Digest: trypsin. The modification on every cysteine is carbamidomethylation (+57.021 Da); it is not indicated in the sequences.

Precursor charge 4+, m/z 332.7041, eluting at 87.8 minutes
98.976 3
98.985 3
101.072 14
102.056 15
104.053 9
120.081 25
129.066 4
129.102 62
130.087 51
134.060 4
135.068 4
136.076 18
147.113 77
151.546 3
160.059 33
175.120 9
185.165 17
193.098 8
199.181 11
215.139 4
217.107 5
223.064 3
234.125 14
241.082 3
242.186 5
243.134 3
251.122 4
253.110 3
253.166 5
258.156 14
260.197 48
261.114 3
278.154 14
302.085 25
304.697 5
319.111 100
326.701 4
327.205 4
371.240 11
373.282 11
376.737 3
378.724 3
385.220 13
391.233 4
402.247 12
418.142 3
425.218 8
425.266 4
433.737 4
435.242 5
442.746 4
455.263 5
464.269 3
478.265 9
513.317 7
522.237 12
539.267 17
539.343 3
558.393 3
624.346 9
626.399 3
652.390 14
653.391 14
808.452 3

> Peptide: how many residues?
Length: 11 residues.

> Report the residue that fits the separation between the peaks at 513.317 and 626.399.
The observed gap, 113.082, agrees with the residue mass of leucine or isoleucine (L/I), 113.084.

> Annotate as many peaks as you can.
mz,ion
147.113,y1 +K
260.197,y2 +L
373.282,y3 +L
385.220,b3 +LRD
513.317,b4 +K
626.399,b5 +L
442.746,b7^2+ +EE
478.265,b8^2+ +A
129.102,y1-H2O
130.087,y1-NH3
242.186,y2-H2O
253.166,b2-NH3
304.697,b5-H2O^2+
433.737,b7-H2O^2+
102.056,imm E

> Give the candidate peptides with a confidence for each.
LRDKLEEALLK
Estimated probability: 99%

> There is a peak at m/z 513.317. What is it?
m/z 513.317 is identified as b4, representing the first 4 residues (LRDK), charge 1+.